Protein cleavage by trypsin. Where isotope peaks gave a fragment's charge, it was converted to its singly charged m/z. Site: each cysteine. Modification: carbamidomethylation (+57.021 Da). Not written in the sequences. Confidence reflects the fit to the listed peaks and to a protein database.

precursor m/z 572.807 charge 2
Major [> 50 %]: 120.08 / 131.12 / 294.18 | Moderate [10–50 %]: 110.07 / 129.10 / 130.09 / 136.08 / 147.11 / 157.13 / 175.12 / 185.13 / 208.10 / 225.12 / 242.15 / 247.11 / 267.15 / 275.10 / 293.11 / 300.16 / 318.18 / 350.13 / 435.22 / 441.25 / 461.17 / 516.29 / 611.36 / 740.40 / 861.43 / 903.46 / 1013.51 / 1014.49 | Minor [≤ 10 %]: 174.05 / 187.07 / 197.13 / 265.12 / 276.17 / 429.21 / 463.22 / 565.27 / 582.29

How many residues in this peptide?
9 residues long.

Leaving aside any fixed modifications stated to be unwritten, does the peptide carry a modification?
None.

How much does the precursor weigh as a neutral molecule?
The neutral mass is 1143.599 Da, from (m/z − 1.00728) × 2.

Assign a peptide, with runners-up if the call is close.
LQYEGLFFK (confidence 0.99)

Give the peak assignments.
120.08 -> F immonium; 129.10 -> y1-H2O; 130.09 -> y1-NH3; 136.08 -> Y immonium; 147.11 -> y1; 187.07 -> int EG; 225.12 -> b2-NH3; 242.15 -> b2; 265.12 -> int YE-CO; 275.10 -> int YE-H2O; 276.17 -> y2-H2O; 293.11 -> int YE; 294.18 -> y2; 300.16 -> int EGL; 318.18 -> int GLF; 350.13 -> int YEG; 441.25 -> y3; 463.22 -> int YEGL; 611.36 -> y5; 740.40 -> y6; 903.46 -> y7; 1013.51 -> y8-H2O; 1014.49 -> y8-NH3